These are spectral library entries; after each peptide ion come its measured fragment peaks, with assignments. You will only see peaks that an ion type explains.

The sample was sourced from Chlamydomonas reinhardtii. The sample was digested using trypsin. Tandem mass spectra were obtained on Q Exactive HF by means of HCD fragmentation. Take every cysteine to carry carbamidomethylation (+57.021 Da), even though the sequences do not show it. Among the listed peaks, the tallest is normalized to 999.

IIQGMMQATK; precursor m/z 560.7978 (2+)
- 101.071: 260 imm Q
- 104.053: 90 imm M
- 129.102: 199 y1-H2O
- 130.086: 110 y1-NH3
- 147.113: 217 y1
- 199.181: 999 a2
- 227.175: 170 b2
- 242.150: 73 int IQ
- 248.160: 105 y2
- 260.106: 101 int MQ
- 317.127: 72 int QGM
- 319.197: 162 y3
- 430.230: 80 y4-NH3
- 438.707: 209 y8-H2O++
- 447.255: 109 y4
- 448.165: 63 int QGMM
- 578.298: 133 y5
- 709.334: 55 y6
- 766.358: 361 y7
- 876.408: 74 y8-H2O
- 877.392: 311 y8-NH3
- 894.418: 183 y8
How sure: 0.99

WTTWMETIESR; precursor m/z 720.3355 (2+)
- 159.092: 999 imm W
- 175.119: 180 y1
- 260.140: 269 a2
- 262.152: 307 y2
- 270.124: 175 b2-H2O
- 288.134: 249 b2
- 371.171: 268 b3-H2O
- 605.325: 244 y5
- 734.368: 342 y6
- 865.408: 504 y7
- 1051.489: 285 y8
- 1152.535: 434 y9
- 1253.589: 154 y10
How sure: 0.99

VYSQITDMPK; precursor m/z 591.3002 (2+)
- 129.102: 113 y1-H2O
- 130.087: 56 y1-NH3
- 136.076: 999 imm Y
- 147.113: 119 y1
- 216.098: 150 int SQ
- 226.154: 54 y2-H2O
- 235.144: 585 a2
- 244.166: 392 y2
- 263.139: 140 b2
- 329.183: 62 int SQI
- 375.206: 95 y3
- 490.236: 51 y4
- 704.367: 140 y6
- 919.454: 257 y8
- 1082.521: 56 y9
How sure: 0.99